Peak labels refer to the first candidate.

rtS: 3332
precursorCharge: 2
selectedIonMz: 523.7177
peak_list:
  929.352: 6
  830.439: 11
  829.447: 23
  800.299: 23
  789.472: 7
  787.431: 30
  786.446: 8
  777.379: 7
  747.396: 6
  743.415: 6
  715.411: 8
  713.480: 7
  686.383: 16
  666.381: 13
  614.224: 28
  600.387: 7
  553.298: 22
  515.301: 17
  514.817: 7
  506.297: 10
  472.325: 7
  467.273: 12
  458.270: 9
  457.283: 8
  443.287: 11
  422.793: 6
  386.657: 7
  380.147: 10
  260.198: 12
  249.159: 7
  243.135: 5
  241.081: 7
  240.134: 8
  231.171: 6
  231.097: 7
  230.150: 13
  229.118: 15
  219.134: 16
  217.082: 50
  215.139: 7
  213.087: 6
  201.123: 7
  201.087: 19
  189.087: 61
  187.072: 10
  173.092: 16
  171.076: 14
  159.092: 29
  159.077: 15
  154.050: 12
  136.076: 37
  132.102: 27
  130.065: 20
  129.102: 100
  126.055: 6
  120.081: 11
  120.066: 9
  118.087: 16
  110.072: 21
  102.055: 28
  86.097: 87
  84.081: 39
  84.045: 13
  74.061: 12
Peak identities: y1 at 118.087 | b5 at 614.224 | b6 at 800.299 | b7 at 929.352 | y2-H2O at 229.118 | imm. E-H2O at 84.045 | imm. E at 102.055 | imm. H at 110.072 | imm. W at 159.092
Top hit: HEAEM[+15.9949]WEV (probable, 90%)
PTMs: oxidation on M5; Elemental formula: C45H63N11O16S; Precursor mass error: +3.2 ppm; Matched intensity: 16%; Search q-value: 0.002; From protein: Nucleoporin Nup43 (NUP43, Q8NFH3); Taxon: Homo sapiens; Residues the ladder does not order: H1-M5

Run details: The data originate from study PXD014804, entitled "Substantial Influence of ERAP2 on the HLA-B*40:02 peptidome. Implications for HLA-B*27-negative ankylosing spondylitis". The biological source of the sample is Homo sapiens. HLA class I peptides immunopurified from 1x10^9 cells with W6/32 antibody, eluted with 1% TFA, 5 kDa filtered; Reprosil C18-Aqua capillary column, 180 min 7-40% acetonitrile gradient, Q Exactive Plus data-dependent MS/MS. Sample details: strain: HMy2.C1R transfected with HLA-B*40:02; material: B lymphoblastoid cells; extract: HLA class I-bound peptides (W6/32 immunoaffinity, acid elution). Digestion enzyme: none used. Peptide fragmentation: HCD.